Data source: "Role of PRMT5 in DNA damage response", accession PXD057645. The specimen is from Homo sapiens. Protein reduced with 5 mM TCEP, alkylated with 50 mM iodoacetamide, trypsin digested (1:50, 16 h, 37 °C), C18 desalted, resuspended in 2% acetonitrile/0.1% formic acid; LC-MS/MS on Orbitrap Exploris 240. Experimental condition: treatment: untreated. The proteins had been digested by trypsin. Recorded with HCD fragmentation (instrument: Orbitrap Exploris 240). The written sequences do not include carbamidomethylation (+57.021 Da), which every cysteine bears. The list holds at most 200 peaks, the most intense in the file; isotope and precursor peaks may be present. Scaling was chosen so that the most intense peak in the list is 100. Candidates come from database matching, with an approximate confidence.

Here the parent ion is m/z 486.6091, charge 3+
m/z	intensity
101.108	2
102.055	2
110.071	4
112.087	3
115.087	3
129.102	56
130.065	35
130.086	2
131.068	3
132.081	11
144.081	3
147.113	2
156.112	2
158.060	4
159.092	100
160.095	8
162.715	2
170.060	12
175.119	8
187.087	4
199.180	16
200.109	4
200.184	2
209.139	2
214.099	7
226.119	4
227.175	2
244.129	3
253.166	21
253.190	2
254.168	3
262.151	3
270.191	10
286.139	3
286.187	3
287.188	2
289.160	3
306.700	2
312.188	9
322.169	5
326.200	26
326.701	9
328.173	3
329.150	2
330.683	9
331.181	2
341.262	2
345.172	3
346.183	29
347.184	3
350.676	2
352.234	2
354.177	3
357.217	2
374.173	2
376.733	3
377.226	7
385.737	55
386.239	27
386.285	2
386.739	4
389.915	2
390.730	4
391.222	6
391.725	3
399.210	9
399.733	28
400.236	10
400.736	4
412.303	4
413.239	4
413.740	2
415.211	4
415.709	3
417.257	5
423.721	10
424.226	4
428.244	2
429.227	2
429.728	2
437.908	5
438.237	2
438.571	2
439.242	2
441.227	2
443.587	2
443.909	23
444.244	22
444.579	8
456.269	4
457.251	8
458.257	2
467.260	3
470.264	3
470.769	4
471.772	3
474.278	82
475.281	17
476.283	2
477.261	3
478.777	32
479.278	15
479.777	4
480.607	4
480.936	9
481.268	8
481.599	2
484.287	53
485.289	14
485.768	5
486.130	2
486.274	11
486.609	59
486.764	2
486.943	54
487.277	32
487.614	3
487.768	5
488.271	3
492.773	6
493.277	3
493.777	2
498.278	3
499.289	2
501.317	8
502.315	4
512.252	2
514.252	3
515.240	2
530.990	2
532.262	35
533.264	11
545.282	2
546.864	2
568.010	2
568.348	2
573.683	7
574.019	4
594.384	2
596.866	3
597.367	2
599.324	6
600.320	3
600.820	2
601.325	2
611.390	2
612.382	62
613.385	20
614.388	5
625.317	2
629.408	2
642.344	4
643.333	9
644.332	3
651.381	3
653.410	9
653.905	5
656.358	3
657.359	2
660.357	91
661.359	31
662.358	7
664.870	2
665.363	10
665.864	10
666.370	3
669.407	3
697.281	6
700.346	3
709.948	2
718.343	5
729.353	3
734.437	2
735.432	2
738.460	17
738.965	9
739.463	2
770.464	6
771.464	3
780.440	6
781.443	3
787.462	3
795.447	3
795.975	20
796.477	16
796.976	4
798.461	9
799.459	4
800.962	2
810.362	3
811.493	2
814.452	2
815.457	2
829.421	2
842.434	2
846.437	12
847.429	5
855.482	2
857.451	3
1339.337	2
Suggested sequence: LRVDKWWGNRK
Confidence: 99%
Close rivals: -
Modified residues: none
Elemental formula: C67H104N22O15
Bond coverage: 8 of 10
Source protein: Large ribosomal subunit protein uL6 (RPL9, P32969)
Residues: 55-65
Residues whose order the peaks leave open: L1-R2, N9-R10
Annotation: imm W (159.092); y5 (660.357); y4 (474.278); b5 (612.382); prec+++ (486.609); y1-H2O (129.102); prec+++ isotope (486.943); b4 (484.287); prec+++ 2nd isotope (487.277); y5 isotope (661.359); b6++ (399.733); b2-NH3 (253.166); b5 isotope (613.385); y4 isotope (475.281); b4 isotope (485.289); y6 (846.437); b2 (270.191); y6++ (423.721); b6++ isotope (400.236); y5-NH3 (643.333); prec-NH3+++ (480.936); b6 (798.461); y5++ (330.683); imm W isotope (160.095); y4-NH3 (457.251); prec-NH3+++ isotope (481.268); y5 2nd isotope (662.358); a6 (770.464); b7++ (492.773); b6-NH3++ (391.222); y3 (417.257); y5-NH3++ (322.169); b5 2nd isotope (614.388); y6-NH3++ (415.211); b6 isotope (799.459); y6++ isotope (424.226); b6-H2O++ (390.730); prec-H2O+++ (480.607); b6++ 2nd isotope (400.736); y4-H2O (456.269); b10++ (656.358); WGNR internal (514.252); prec+++ 3rd isotope (487.614); b4-NH3 (467.260); a6 isotope (771.464); b6-NH3++ isotope (391.725); imm R-NH3 (112.087); DK internal (244.129); y6-NH3++ isotope (415.709); GNR internal (328.173); y5-NH3 isotope (644.332); b7++ isotope (493.277); b2-NH3 isotope (254.168); y2-NH3 (286.187); y4 2nd isotope (476.283); y1 (147.113); y1-NH3 (130.086); b3-NH3 (352.234); y5++ isotope (331.181); imm K (101.108); y4-NH3 isotope (458.257); prec-NH3+++ 2nd isotope (481.599); y8++ (545.282); a3 (341.262); b7++ 2nd isotope (493.777)